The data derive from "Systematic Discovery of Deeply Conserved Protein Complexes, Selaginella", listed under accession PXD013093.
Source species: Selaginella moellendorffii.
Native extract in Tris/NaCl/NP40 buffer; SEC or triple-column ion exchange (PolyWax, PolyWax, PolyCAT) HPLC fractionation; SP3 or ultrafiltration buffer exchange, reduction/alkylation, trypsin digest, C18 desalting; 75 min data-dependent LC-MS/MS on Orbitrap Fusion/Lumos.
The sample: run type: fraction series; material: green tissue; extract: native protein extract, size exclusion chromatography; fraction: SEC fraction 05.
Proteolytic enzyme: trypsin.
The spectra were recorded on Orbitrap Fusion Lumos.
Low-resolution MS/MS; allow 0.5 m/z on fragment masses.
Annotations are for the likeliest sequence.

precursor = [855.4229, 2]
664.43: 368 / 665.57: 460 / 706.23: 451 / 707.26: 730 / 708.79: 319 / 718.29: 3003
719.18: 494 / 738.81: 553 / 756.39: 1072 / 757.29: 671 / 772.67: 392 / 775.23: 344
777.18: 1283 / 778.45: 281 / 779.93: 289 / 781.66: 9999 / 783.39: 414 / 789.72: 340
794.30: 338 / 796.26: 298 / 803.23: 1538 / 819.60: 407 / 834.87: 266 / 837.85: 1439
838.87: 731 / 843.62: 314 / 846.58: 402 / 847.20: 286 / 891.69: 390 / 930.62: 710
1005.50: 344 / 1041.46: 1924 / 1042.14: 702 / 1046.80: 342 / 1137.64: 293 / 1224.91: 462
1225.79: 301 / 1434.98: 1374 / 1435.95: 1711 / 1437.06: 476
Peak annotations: y13(2+) = 718.29; b14(2+) = 803.23; y13 = 1434.98; y11 = 1224.91; b7 = 819.60; y8 = 891.69; y6 = 664.43; b9 = 1046.80; y11 13C = 1225.79; y10 = 1137.64
Best match: FQPLSFVNLGKEDES
Probability: 99%
Calculated mass: 1708.8308 Da
Matched intensity: 23%
Backbone bonds with an ion: 6 of 14
Neutral mass: 1708.831 Da